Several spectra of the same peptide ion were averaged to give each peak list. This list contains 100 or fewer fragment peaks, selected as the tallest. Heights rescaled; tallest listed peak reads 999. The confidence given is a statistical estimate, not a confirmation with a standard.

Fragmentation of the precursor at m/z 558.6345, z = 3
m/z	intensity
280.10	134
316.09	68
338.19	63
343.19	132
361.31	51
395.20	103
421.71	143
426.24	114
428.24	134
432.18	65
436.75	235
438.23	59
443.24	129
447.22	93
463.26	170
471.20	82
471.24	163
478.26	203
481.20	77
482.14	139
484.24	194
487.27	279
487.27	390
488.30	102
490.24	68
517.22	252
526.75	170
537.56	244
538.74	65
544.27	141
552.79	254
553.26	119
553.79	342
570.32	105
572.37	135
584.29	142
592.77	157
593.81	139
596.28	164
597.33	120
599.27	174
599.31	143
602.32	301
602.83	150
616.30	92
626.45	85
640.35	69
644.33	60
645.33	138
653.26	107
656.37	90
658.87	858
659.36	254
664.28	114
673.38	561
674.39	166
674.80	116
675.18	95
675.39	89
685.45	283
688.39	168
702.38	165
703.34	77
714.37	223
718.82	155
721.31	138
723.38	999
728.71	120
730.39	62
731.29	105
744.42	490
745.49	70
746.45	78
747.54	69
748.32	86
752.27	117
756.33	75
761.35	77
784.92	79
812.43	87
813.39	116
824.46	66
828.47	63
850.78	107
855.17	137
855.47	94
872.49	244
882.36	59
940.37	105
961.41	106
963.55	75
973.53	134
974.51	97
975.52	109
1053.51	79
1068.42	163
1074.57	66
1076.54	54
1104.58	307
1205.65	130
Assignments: 428.24 y8-17(2+) | 432.18 internal MTQA | 436.75 y8(2+) | 443.24 a4 | 471.24 b4 | 478.26 y9-18(2+) | 487.27 y9(2+) | 544.27 y10-17(2+) | 552.79 y10(2+) | 570.32 b5 | 593.81 y11-17(2+) | 602.32 y11(2+) | 656.37 y6-17 | 658.87 y12(2+) | 659.36 y12(2+) M+1 | 673.38 y6 | 674.39 y6 M+1 | 714.37 y13-18(2+) | 723.38 y13(2+) | 744.42 y7 | 855.47 y8-17 | 872.49 y8 | 973.53 y9 | 1104.58 y10
Assignment: DIELVMTQASVSRPK
Conf.: 99%
Other contenders: none in contention
Formula: C71H124N20O24S | Intensity explained: 43% | Order not shown by the fragments: D1-I2, S10-K15

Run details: Sample species: Zea mays. Method used for fragmentation: CID.